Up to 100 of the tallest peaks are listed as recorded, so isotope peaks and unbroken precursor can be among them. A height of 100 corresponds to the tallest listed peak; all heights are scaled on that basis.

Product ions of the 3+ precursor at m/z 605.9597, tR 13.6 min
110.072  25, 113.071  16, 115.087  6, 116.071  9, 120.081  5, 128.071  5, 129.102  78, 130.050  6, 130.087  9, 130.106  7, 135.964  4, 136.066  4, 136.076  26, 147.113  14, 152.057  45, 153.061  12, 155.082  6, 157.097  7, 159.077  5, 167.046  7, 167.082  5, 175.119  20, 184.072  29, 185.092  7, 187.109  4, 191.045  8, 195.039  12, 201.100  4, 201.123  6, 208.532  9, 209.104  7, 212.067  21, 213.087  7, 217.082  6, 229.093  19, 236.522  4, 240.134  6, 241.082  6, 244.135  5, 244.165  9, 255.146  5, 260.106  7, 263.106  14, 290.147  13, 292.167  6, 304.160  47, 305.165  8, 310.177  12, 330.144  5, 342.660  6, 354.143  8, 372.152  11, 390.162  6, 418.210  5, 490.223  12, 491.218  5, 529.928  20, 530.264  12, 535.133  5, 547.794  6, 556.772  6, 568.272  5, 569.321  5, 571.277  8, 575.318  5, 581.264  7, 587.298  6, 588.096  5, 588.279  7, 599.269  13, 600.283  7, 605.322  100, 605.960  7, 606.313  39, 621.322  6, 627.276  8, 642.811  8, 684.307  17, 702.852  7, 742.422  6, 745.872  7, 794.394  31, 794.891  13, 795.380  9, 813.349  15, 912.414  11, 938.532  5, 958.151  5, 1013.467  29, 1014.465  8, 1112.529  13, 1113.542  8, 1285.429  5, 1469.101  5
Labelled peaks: 175.119 y1 +R, 304.160 y2 +E, 490.223 y4 +AD, 627.276 y5 +H, 684.307 y6 +G, 342.660 y6^2, 813.349 y7 +E, 912.414 y8 +V, 1013.467 y9 +T, 1112.529 y10 +V, 556.772 y10^2, 745.872 y13^2 +SYK, 794.394 y14^2 +P, 529.928 y14^3, 229.093 b2 +NN, 212.067 b2-NH3, 201.100 a2, 600.283 prec-NH3^3, 605.960 prec^3, 575.318 int PSYKV, 110.072 imm. H, 136.076 imm. Y, 305.165 y2 13C, 530.264 y14^3 13C, 794.891 y14^2 13C, 1014.465 y9 13C, 1113.542 y10 13C
Putative peptide: NNPSYKVTVEGHADER 99%
Modifications: none
Molecular formula: C76H118N24O28
Monoisotopic mass: 1814.8547 Da
Error: +1.4 ppm
Intensity explained: 35%
Bonds covered: 11 of 15
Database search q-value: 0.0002
Precursor neutral mass: 1814.857 Da
Residues the ladder does not order: S4-K6, A13-D14

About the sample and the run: Enzymatic digestion was performed using trypsin. Acquired on Q Exactive with HCD.